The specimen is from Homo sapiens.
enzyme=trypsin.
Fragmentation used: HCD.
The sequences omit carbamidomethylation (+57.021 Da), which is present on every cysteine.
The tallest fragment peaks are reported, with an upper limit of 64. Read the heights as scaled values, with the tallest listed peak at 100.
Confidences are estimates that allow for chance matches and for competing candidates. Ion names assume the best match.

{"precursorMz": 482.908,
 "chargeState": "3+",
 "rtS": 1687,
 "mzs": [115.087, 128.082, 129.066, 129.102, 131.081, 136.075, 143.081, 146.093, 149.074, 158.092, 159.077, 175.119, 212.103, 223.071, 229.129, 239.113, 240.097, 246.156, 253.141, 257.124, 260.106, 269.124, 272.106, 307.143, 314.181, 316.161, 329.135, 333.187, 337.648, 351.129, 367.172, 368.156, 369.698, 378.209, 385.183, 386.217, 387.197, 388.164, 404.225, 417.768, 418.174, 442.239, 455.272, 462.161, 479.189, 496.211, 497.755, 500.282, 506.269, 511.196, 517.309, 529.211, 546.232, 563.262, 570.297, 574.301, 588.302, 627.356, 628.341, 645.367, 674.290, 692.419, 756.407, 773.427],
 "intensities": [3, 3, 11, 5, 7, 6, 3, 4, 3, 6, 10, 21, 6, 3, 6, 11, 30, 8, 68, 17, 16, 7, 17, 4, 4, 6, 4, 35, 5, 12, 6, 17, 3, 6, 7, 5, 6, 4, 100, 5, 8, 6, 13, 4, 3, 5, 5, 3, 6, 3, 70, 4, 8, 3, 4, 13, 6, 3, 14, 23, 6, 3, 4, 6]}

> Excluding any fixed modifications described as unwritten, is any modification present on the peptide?
No.

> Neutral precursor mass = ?
That works out to 1445.702 Da: (m/z − 1.00728) × 3.

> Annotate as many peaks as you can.
175.119 (y(1)) | 246.156 (y(2)) | 333.187 (y(3)) | 404.225 (y(4)) | 517.309 (y(5)) | 645.367 (y(6)) | 773.427 (y(7)) | 159.077 (b(2)) | 418.174 (b(4)) | 546.232 (b(5)) | 674.290 (b(6)) | 158.092 (y(1)-NH3) | 229.129 (y(2)-NH3) | 316.161 (y(3)-NH3) | 386.217 (y(4)-H2O) | 387.197 (y(4)-NH3) | 500.282 (y(5)-NH3) | 627.356 (y(6)-H2O) | 628.341 (y(6)-NH3) | 314.181 (y(6)-H2O++) | 378.209 (y(7)-H2O++) | 442.239 (y(8)-H2O++) | 506.269 (y(9)-H2O++) | 570.297 (y(10)-H2O++) | 272.106 (b(3)-H2O) | 529.211 (b(5)-NH3) | 131.081 (a(2)) | 257.124 (internal-QQ) | 260.106 (internal-MQ) | 385.183 (internal-QQQ) | 388.164 (internal-MQQ)

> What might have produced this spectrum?
ASMQQQQQLASAR
P(correct): 0.99

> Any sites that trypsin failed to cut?
No.

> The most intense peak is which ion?
The ion observed at m/z 404.225 is y(4). It represents the last 4 residues (ASAR), charge 1+.

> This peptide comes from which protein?
Chromatin target of PRMT1 protein (CHTOP, Q9Y3Y2), residues 39 to 51.